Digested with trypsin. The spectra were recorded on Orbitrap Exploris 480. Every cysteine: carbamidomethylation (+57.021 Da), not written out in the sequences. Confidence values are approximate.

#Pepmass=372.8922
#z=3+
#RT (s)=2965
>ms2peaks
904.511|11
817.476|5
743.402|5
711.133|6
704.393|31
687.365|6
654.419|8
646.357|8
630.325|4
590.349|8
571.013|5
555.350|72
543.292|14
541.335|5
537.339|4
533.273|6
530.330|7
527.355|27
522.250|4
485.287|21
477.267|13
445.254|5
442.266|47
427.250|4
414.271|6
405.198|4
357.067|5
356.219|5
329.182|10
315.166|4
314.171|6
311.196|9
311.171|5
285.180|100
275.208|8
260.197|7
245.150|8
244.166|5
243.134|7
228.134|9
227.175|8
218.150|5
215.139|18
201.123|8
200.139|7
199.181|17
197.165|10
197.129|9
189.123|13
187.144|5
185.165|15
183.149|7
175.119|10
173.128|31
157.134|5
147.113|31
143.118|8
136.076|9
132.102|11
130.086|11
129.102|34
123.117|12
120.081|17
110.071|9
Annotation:
129.10  y1-18
147.11  y1
704.39  y6
185.17  a2
477.27  y4
130.09  y1-17
904.51  y8
590.35  y5
275.21  y2
687.37  y6-17
817.48  y7
Candidate peptides:
1. VLSINISDKK | very high
Calculated monoisotopic mass: 1115.6550 Da
Matched intensity: 21%
Precursor neutral mass: 1115.655 Da